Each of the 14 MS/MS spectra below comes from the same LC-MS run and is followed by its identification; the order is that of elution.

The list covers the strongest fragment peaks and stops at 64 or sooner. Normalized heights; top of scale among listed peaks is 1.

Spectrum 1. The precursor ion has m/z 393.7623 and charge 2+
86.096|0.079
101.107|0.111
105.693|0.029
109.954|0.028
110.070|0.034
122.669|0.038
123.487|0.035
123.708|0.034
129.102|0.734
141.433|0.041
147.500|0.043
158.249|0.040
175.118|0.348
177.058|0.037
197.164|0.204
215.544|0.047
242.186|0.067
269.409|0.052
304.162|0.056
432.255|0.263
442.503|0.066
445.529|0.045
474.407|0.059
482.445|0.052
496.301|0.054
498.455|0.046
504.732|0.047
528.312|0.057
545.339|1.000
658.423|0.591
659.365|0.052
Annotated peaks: 175.118 (y1), 432.255 (y4), 545.339 (y5), 658.423 (y6), 242.186 (b2), 528.312 (y5-NH3), 101.107 (a1), 86.096 (imm(L/I))
Proposed sequence: KIIVTGR (confident)
Elemental formula: C35H67N11O9
Observed mass: 785.510 Da
Residues the ladder does not order: V4-G6

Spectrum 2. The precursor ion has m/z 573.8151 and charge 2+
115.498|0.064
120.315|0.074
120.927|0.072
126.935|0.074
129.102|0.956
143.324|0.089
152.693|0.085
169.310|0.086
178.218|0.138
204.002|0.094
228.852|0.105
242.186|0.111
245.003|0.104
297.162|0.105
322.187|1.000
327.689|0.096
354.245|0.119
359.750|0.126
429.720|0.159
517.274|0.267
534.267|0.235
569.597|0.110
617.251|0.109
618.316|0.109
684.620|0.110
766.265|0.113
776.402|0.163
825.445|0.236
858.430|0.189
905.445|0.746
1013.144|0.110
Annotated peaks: 322.187 (y2), 534.267 (y4), 776.402 (y6), 905.445 (y7), 517.274 (y8(2+)), 242.186 (b2), 825.445 (b7)
Proposed sequence: IKENKPDFR (confident)
Elemental formula: C51H83N15O15
Observed mass: 1145.616 Da
Residues the ladder does not order: N4-K5, P6-D7, F8-R9

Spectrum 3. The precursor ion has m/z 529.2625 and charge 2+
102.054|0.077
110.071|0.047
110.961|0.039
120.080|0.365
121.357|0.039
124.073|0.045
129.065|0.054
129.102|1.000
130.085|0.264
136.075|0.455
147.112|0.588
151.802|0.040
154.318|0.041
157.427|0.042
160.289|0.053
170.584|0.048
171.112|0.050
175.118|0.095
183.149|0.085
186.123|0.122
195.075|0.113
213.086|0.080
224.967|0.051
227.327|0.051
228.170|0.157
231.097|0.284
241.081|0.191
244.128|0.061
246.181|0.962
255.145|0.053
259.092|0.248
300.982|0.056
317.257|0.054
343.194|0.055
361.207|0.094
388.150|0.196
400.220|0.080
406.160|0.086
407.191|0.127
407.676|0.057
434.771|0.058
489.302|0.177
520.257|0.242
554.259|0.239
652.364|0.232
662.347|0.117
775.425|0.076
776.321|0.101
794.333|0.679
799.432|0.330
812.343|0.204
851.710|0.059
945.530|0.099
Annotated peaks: 147.112 (y1), 246.181 (y2), 361.207 (y3), 489.302 (y4), 652.364 (y5), 799.432 (y6), 400.220 (y6(2+)), 259.092 (b2), 406.160 (b3), 812.343 (b6), 129.102 (y1-H2O), 130.085 (y1-NH3), 228.170 (y2-H2O), 343.194 (y3-H2O), 241.081 (b2-H2O), 388.150 (b3-H2O), 794.333 (b6-H2O), 102.054 (a1), 231.097 (a2), 520.257 (p-H2O(2+)), 244.128 (internal KD), 407.191 (internal YKD), 554.259 (internal FYKD), 120.080 (imm(F)), 136.075 (imm(Y))
Proposed sequence: EEFYKDVK (confident)
Elemental formula: C49H72N10O16
Observed mass: 1056.510 Da
Residues the ladder does not order: none

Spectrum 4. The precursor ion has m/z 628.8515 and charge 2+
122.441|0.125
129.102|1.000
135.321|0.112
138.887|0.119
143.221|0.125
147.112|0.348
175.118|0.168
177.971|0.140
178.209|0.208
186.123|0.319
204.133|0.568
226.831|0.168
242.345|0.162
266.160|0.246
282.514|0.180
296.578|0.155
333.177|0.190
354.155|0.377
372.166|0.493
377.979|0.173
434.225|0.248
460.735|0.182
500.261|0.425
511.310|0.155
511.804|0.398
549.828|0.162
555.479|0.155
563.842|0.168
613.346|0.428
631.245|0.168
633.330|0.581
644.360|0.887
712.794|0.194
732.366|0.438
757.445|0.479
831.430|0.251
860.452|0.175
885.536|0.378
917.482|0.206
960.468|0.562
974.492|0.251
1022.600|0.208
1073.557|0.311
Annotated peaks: 147.112 (y1), 204.133 (y2), 333.177 (y3), 434.225 (y4), 644.360 (y6), 757.445 (y7), 885.536 (y8), 1022.600 (y9), 511.804 (y9(2+)), 372.166 (b3), 500.261 (b4), 613.346 (b5), 129.102 (y1-H2O), 354.155 (b3-H2O), 266.160 (internal HK)
Proposed sequence: SFHKIPLTEGK (confident)
Elemental formula: C58H93N15O16
Observed mass: 1255.688 Da
Residues the ladder does not order: S1-F2, P6-L7
Further peaks fit a co-eluting peptide: GKLEVASGNIDR (2+, m/z 629.84): 175.118 (y1), 186.123 (b2), 732.366 (y7), 831.430 (y8), 960.468 (y9), 1073.557 (y10)

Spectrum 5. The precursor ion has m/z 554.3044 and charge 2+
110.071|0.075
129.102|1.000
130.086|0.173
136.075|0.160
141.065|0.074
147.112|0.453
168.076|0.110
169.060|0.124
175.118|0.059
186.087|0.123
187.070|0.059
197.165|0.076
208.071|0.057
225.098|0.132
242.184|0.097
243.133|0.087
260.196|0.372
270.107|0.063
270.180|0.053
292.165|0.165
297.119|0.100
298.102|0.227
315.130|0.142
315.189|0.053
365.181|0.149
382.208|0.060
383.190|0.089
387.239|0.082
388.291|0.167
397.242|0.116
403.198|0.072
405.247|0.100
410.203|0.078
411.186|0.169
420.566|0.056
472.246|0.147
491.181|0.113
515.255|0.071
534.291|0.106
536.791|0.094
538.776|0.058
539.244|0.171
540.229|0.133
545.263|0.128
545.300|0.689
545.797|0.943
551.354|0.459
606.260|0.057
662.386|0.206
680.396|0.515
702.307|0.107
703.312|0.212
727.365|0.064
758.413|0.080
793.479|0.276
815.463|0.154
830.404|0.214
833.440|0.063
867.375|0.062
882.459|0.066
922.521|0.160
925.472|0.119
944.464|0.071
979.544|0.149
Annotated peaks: 147.112 (y1), 260.196 (y2), 388.291 (y3), 551.354 (y4), 680.396 (y5), 793.479 (y6), 397.242 (y6(2+)), 922.521 (y7), 979.544 (y8), 186.087 (b2), 315.130 (b3), 129.102 (y1-H2O), 130.086 (y1-NH3), 242.184 (y2-H2O), 662.386 (y5-H2O), 168.076 (b2-H2O), 169.060 (b2-NH3), 297.119 (b3-H2O), 298.102 (b3-NH3), 410.203 (b4-H2O), 411.186 (b4-NH3), 539.244 (b5-H2O), 540.229 (b5-NH3), 702.307 (b6-H2O), 830.404 (b7-H2O), 944.464 (b8-NH3), 472.246 (b8-H2O(2+)), 545.300 (p-H2O(2+)), 187.070 (internal GE), 243.133 (internal EL), 292.165 (internal YK), 405.247 (internal YKL), 534.291 (internal LEYK), 136.075 (imm(Y))
Proposed sequence: QGELEYKLK (confident)
Elemental formula: C50H82N12O16
Observed mass: 1106.594 Da
Residues the ladder does not order: none

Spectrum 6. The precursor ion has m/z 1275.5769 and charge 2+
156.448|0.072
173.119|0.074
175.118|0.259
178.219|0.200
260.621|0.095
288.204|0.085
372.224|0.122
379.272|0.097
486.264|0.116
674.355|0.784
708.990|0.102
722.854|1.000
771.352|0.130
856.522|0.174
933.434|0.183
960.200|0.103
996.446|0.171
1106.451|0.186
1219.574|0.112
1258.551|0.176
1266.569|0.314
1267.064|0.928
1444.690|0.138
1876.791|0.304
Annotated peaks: 175.118 (y1), 288.204 (y2), 674.355 (y6), 933.434 (y9), 1444.690 (y13), 722.854 (y13(2+)), 996.446 (y18(2+)), 1106.451 (b10), 1876.791 (b17), 372.224 (y3-NH3), 486.264 (y4-NH3), 1219.574 (y11-NH3), 771.352 (y14-H2O(2+)), 1266.569 (p-H2O(2+)), 1267.064 (p-NH3(2+))
Proposed sequence: IGQMENNFGDAHFRGSDNGNTIR (probable)
Elemental formula: C105H160N36O37S
Observed mass: 2549.139 Da
Residues the ladder does not order: I1-E5, N6-D10, A11-R14, G15-D17, N18-T21

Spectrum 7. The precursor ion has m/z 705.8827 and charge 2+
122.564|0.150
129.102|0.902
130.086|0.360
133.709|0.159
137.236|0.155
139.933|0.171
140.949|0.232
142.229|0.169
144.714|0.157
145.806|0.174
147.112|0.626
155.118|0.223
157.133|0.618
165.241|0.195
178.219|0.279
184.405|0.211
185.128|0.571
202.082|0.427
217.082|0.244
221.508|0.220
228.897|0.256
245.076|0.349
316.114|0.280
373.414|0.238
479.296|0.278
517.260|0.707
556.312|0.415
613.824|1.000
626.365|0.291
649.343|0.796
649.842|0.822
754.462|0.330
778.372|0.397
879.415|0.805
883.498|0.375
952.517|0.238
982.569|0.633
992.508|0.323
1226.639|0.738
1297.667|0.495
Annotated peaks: 147.112 (y1), 479.296 (y4), 626.365 (y5), 754.462 (y6), 883.498 (y7), 982.569 (y8), 556.312 (y9(2+)), 1226.639 (y10), 613.824 (y10(2+)), 1297.667 (y11), 649.343 (y11(2+)), 185.128 (b2), 129.102 (y1-H2O), 130.086 (y1-NH3), 157.133 (a2), 217.082 (internal DE-CO), 245.076 (internal DE), 316.114 (internal ADE), 649.842 (y11(2+)+i)
Proposed sequence: IADEVEKFFGKK (confident)
Elemental formula: C66H103N15O19
Observed mass: 1409.751 Da
Residues the ladder does not order: F9-K11
Further peaks fit a co-eluting peptide: SNSELTFNPDGTK (2+, m/z 705.33): 202.082 (b2), 517.260 (y5), 778.372 (y7), 879.415 (y8), 992.508 (y9)

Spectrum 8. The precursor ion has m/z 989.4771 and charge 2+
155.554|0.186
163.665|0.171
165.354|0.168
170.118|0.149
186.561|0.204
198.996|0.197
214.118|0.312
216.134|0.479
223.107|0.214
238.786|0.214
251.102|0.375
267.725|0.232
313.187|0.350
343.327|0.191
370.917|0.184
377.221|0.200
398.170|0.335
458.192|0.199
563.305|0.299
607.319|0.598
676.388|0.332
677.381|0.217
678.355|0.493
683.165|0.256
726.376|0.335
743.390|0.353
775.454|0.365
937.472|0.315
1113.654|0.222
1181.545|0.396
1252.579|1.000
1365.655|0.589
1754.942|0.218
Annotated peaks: 607.319 (y5), 678.355 (y6), 937.472 (y9), 1181.545 (y11), 1252.579 (y12), 1365.655 (y13), 216.134 (b2), 726.376 (b6), 223.107 (internal SY-CO), 251.102 (internal SY), 398.170 (internal SYF)
Proposed sequence: SKSYFIADESTAAGQQFK (probable)
Elemental formula: C88H132N22O30
Observed mass: 1976.940 Da
Residues the ladder does not order: S1-K2, S3-F5, D8-E9, S10-A12, G14-K18

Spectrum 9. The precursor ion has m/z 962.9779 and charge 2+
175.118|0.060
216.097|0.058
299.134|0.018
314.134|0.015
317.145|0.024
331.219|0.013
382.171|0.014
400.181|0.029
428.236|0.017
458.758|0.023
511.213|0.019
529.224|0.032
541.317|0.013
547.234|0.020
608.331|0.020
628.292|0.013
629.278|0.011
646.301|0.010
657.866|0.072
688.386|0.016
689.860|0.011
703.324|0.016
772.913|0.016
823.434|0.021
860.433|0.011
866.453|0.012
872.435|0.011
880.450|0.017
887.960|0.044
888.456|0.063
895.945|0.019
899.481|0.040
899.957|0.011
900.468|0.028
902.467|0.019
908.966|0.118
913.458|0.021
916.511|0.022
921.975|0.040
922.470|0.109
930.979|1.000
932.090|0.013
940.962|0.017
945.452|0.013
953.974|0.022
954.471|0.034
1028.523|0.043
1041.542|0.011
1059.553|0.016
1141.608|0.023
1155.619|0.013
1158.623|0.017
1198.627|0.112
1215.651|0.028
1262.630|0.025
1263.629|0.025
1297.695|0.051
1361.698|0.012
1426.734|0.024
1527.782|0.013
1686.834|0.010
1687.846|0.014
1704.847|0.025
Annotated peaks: 175.118 (y1), 331.219 (y2), 689.860 (y11(2+)), 216.097 (b2), 317.145 (b3), 547.234 (b5), 646.301 (b6), 703.324 (b7), 945.452 (b9), 428.236 (y3-NH3), 541.317 (y4-NH3), 688.386 (y5-NH3), 916.511 (y7-CH4SO), 1215.651 (y10-CH4SO), 1262.630 (y10-NH3), 1361.698 (y11-NH3), 657.866 (y11-CH4SO(2+)), 299.134 (b3-H2O), 400.181 (b4-H2O), 529.224 (b5-H2O), 628.292 (b6-H2O), 629.278 (b6-NH3), 1686.834 (b15-CH4SO), 930.979 (p-CH4SO(2+)), 953.974 (p-H2O(2+)), 954.471 (p-NH3(2+)), 1263.629 (y10-NH3+i), 1687.846 (b15-CH4SO+i)
Proposed sequence: TNTTEVGLEM(ox)QFLNRR (confident)
Elemental formula: C80H133N25O28S
Observed mass: 1923.941 Da
Residues the ladder does not order: T1-N2, T4-E5, L8-E9, M10-N14

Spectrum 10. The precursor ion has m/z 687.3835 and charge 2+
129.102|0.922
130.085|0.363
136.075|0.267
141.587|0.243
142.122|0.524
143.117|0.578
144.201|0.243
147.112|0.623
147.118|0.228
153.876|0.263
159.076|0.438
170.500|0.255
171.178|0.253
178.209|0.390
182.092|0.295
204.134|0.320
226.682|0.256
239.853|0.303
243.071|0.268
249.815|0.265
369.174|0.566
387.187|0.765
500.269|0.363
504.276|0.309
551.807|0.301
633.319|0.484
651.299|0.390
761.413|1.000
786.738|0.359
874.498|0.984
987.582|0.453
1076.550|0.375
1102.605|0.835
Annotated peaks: 147.112 (y1), 504.276 (y6), 633.319 (y7), 761.413 (y8), 874.498 (y9), 987.582 (y10), 1102.605 (y11), 551.807 (y11(2+)), 159.076 (b2), 387.187 (b4), 500.269 (b5), 129.102 (y1-H2O), 130.085 (y1-NH3), 369.174 (b4-H2O)
Proposed sequence: SAIDILKESAAGAK (confident)
Elemental formula: C59H104N16O21
Observed mass: 1372.752 Da
Residues the ladder does not order: S1-A2, S9-A13

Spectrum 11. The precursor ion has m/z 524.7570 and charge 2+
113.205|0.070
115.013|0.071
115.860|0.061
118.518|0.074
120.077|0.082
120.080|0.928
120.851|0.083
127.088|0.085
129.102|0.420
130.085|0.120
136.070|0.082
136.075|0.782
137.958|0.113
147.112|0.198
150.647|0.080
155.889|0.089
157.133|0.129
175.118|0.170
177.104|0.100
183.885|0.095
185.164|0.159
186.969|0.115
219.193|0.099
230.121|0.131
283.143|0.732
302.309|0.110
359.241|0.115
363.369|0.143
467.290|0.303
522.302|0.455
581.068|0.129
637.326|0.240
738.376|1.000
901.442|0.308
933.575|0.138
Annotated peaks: 175.118 (y1), 359.241 (y3), 522.302 (y4), 637.326 (y5), 738.376 (y6), 901.442 (y7), 283.143 (a2), 120.080 (imm(F)), 136.075 (imm(Y))
Proposed sequence: FYTDYALR (confident)
Elemental formula: C50H69N11O14
Observed mass: 1047.499 Da
Residues the ladder does not order: A6-L7

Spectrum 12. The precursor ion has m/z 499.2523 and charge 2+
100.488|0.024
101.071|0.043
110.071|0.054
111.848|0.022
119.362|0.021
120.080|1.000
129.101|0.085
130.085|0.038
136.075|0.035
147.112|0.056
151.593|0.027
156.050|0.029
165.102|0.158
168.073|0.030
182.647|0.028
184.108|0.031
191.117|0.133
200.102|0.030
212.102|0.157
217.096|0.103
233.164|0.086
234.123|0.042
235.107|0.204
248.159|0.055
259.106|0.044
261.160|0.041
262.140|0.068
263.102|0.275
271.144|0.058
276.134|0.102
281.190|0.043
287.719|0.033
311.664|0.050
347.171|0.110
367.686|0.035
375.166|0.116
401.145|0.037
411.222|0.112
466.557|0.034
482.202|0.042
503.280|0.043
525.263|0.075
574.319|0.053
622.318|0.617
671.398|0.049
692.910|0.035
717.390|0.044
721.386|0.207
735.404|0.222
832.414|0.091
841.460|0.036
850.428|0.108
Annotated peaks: 147.112 (y1), 248.159 (y2), 411.222 (y3), 525.263 (y4), 622.318 (y5), 311.664 (y5(2+)), 735.404 (y6), 850.428 (y7), 263.102 (b2), 129.101 (y1-H2O), 130.085 (y1-NH3), 717.390 (y6-H2O), 832.414 (y7-H2O), 235.107 (a2), 184.108 (internal PN-CO), 212.102 (internal PN), 375.166 (internal PNY), 120.080 (imm(F)), 136.075 (imm(Y))
Proposed sequence: FDLPNYTK (confident)
Elemental formula: C47H68N10O14
Observed mass: 996.490 Da
Residues the ladder does not order: none

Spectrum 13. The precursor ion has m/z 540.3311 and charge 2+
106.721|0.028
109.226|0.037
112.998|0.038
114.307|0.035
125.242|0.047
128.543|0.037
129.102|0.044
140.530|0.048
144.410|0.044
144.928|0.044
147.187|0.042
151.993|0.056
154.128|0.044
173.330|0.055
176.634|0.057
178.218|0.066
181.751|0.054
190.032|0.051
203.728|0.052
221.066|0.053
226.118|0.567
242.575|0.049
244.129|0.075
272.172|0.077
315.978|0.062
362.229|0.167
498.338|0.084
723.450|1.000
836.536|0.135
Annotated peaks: 272.172 (y2), 498.338 (y4), 723.450 (y6), 362.229 (y6(2+)), 836.536 (y7), 244.129 (b3), 226.118 (b3-H2O)
Proposed sequence: GSVLPQLLPR (probable)
Elemental formula: C49H86N14O13
Observed mass: 1078.648 Da
Residues the ladder does not order: G1-V3, P5-Q6, P9-R10

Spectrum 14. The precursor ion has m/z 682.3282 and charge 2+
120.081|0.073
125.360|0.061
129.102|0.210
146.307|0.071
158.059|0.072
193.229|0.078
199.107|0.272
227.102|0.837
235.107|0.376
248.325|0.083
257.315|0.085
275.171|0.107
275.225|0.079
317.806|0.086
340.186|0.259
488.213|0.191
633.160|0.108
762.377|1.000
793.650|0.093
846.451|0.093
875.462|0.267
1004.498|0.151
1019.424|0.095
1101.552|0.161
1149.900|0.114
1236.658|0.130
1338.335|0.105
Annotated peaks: 275.171 (y2), 762.377 (y7), 875.462 (y8), 1004.498 (y9), 1101.552 (y10), 129.102 (y1-H2O), 235.107 (a2), 199.107 (internal PE-CO), 227.102 (internal PE), 340.186 (internal PEL), 488.213 (internal PAGFD), 120.081 (imm(F))
Proposed sequence: DFPELPAGFDQK (probable)
Elemental formula: C63H90N14O20
Observed mass: 1362.642 Da
Residues the ladder does not order: D1-F2, P6-D10, Q11-K12

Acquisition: The sample originates from Flavobacterium johnsoniae UW101. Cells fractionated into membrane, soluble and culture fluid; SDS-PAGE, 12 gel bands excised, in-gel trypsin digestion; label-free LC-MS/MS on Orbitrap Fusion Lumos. The sample: strain: UW101; extract: SDS-PAGE gel bands, trypsin digest. For digestion, trypsin was used. The measurements were made on Orbitrap Fusion Lumos.